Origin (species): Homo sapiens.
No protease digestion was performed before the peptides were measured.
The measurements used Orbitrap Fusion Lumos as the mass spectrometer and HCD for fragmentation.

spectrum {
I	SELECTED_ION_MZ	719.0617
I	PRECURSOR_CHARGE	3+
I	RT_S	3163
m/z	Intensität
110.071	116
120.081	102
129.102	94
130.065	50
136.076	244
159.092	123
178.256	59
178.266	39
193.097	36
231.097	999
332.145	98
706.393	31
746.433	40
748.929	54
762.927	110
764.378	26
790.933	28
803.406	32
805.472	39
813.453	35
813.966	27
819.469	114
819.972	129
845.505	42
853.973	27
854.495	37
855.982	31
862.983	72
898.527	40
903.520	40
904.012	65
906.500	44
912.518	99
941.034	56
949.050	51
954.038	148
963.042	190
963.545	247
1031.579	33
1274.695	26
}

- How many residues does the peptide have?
  Number of residues: 18.

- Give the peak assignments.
  - H immonium, 110.07
- F immonium, 120.08
- W immonium, 159.09
- y(2), 231.10
- y(3), 332.15
- b(6), 746.43
- b(12)^2, 762.93
- b(13)^2, 819.47
- b(13)^2+i, 819.97
- b(7), 845.51
- b(14)-18^2, 853.97
- b(14)^2, 862.98
- b(15)-18^2, 903.52
- y(15)^2, 904.01
- b(15)^2, 912.52
- b(16)-18^2, 954.04
- b(16)^2, 963.04
- b(16)^2+i, 963.55
- b(8), 1031.58
- b(10), 1274.70

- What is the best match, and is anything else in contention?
  FSNRIKVWKDHLISVTPD - confident, 99%

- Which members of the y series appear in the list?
  y2, y3 and y15.

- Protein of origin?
  Inter-alpha-trypsin inhibitor heavy chain H5 (ITIH5, Q86UX2), residues 336 to 353.

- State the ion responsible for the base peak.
  m/z 231.097 is labelled y(2), which refers to the last 2 residues (PD), charge 1+.

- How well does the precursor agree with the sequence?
  Calc. m/z 719.0601, error +2.2 ppm.